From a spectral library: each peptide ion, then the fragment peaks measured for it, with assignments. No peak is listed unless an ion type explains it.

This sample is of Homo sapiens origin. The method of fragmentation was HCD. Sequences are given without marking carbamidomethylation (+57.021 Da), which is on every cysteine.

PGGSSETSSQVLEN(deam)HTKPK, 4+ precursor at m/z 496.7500
129.1024;48 <y1-H2O>
147.1131;10 <y1>
155.0816;18 <b2>
171.0764;18 <int(TS-H2O)>
189.0873;14 <int(TS)>
199.0714;27 <int(SE-H2O)>
212.1032;19 <b3>
216.0981;29 <int(SQ)>
217.0818;10 <int(SE)>
226.1550;43 <y2-H2O>
244.1659;88 <y2>
281.1253;34 <b4-H2O>
299.1356;39 <b4>
315.1660;10 <int(SQV)>
368.1571;56 <b5-H2O>
372.2601;11 <y3>
386.1676;29 <b5>
473.3092;22 <y4>
475.2580;10 <y8-H2O^2+>
484.2657;15 <y8^2+>
515.2103;100 <b6>
524.7977;10 <y9-H2O^2+>
533.8013;30 <y9^2+>
588.8237;10 <y10-H2O^2+>
589.3212;18 <y10-NH3^2+>
597.8262;14 <y10^2+>
598.2474;46 <b7-H2O>
610.3699;28 <y5>
616.2590;16 <b7>
632.3406;12 <y11-H2O^2+>
641.3456;41 <y11^2+>
684.8596;36 <y12^2+>
725.3904;17 <y6>
726.3830;10 <y13-H2O^2+>
735.3853;23 <y13^2+>
854.4407;20 <y7>
967.5245;23 <y8>
1066.5852;11 <y9>
Match confidence: 0.90

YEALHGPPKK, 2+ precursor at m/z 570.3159
110.0722;25 <immonium H>
129.1030;63 <y1-H2O>
130.0869;42 <y1-NH3>
136.0764;100 <immonium Y>
147.1134;50 <y1>
155.0818;12 <int(GP)>
157.1344;43 <int(AL-CO)>
185.1294;21 <int(AL)>
226.1557;46 <int(PK)>
252.1343;12 <int(GPP)>
265.1194;82 <a2>
293.1146;97 <b2>
322.1870;11 <int(ALH)>
323.2096;64 <int(PPK)>
332.2020;19 <y6^2+>
364.1518;75 <b3>
372.2627;15 <y3>
380.2310;23 <y7-NH3^2+>
424.2657;16 <y8^2+>
451.3059;19 <y4-H2O>
469.3164;63 <y4>
526.3378;92 <y5>
586.3016;16 <a5>
614.2982;19 <b5>
663.3971;64 <y6>
671.3198;27 <b6>
776.4786;20 <y7>
847.5188;58 <y8>
976.5581;14 <y9>
993.5211;14 <b9>
Match confidence: 0.99